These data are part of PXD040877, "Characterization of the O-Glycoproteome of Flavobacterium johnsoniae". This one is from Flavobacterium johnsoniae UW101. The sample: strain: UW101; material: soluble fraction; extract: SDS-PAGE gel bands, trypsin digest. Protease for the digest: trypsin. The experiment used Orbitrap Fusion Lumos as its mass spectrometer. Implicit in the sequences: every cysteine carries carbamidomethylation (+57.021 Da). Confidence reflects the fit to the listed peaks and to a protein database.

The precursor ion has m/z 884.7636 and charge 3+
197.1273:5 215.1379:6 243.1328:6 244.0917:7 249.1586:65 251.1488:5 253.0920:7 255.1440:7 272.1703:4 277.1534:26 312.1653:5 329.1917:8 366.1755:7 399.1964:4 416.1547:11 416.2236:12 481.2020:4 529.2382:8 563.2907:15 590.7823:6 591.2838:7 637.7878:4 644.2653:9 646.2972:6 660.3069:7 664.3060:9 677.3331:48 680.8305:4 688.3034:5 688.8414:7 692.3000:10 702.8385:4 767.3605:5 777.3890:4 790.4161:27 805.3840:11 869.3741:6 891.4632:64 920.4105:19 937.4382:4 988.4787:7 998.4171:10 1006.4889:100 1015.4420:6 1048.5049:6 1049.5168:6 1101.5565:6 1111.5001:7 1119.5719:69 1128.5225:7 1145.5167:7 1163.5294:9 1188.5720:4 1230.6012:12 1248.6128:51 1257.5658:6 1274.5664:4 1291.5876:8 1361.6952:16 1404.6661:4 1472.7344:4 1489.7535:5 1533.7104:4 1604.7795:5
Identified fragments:
| m/z | ion |
|---|---|
| 272.1703 | y2 +PR |
| 329.1917 | y3 +G |
| 416.2236 | y4 +S |
| 563.2907 | y5 +F |
| 677.3331 | y6 +N |
| 790.4161 | y7 +I |
| 891.4632 | y8 +T |
| 1006.4889 | y9 +D |
| 1119.5719 | y10 +I |
| 1248.6128 | y11 +E |
| 1361.6952 | y12 +L |
| 1489.7535 | y13 +Q |
| 1604.7795 | y14 +D |
| 1049.5168 | y18 2+ |
| 1188.5720 | y20 2+ +YD |
| 277.1534 | b2 +YL |
| 692.3000 | b5 +YDH |
| 805.3840 | b6 +L |
| 920.4105 | b7 +D |
| 1048.5049 | b8 +K |
| 1163.5294 | b9 +D |
| 1291.5876 | b10 +Q |
| 646.2972 | b10 2+ |
| 1404.6661 | b11 +L |
| 702.8385 | b11 2+ |
| 1533.7104 | b12 +E |
| 767.3605 | b12 2+ |
| 988.4787 | b16 2+ |
| 255.1440 | y2-NH3 |
| 312.1653 | y3-NH3 |
| 399.1964 | y4-NH3 |
| 660.3069 | y6-NH3 |
| 1101.5565 | y10-H2O |
| 1230.6012 | y11-H2O |
| 1472.7344 | y13-NH3 |
| 1145.5167 | b9-H2O |
| 1274.5664 | b10-NH3 |
| 637.7878 | b10-NH3 2+ |
| 249.1586 | a2 |
| 664.3060 | a5 |
| 777.3890 | a6 |
| 197.1273 | int. TI-H2O |
| 215.1379 | int. TI |
| 243.1328 | int. LE |
| 244.0917 | int. DQ |
| 251.1488 | int. HL |
| 253.0920 | int. DH |
| 366.1755 | int. DHL |
| 416.1547 | int. YDH |
| 481.2020 | int. DHLD |
| 529.2382 | int. LYDH |
Match: YLYDHLDKDQLEIDTINFSGPR - confident, 99%
Monoisotopic mass: 2651.2867 Da
Precursor error: -6.7 ppm
Stretches of unproven order: Y1-L2, Y3-D4, P21-R22